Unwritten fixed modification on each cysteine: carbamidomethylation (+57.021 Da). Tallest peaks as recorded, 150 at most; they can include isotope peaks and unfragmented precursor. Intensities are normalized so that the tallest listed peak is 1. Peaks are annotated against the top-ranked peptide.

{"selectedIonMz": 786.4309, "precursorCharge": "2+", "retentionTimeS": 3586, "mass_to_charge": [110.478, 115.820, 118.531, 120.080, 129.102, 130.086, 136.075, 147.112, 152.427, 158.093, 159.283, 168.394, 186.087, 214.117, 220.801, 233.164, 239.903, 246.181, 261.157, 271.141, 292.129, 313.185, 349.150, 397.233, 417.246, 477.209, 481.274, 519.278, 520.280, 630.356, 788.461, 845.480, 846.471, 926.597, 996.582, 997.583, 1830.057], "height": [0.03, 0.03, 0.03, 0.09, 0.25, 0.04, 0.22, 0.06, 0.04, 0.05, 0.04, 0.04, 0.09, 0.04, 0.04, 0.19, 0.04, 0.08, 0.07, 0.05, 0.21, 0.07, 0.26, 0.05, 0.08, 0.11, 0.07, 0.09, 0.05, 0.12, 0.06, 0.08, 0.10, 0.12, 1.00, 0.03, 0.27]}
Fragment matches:
147.112,y1 +K
261.157,y2 +N
417.246,y4 +GV
630.356,y6 +NV
996.582,y10
186.087,b2 +NA
349.150,b3 +Y
477.209,b4 +Q
129.102,y1-18
130.086,y1-17
158.093,a2
214.117,internal NV
271.141,internal NVG
292.129,internal YQ
481.274,internal PVGIN
136.075,imm Y
997.583,y10 iso1
What it could be: {"NAYQVPVGINVGVNK": "99%"}
Modified residues: none; Formula: C70H114N20O21; Mass error: +0.3 ppm; Share of listed intensity explained: 64%; Bonds covered: 8 of 14; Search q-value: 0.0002; Measured neutral mass: 1570.847 Da; Order not fixed by the main ion series: N1-A2, P6-I9, N10-V11, G12-V13

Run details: Sample source (organism): Staphylococcus aureus. 100 µg protein reduced (DTT), alkylated (iodoacetamide), trypsin digested, C18 cleaned; 500 ng on 50 cm PepMap C18 nanoLC, 155 min gradient; Orbitrap Fusion Lumos DDA, HCD, MS1 120k, MS2 30k. Digestion was done with trypsin. The instrument in this experiment was Orbitrap Fusion Lumos.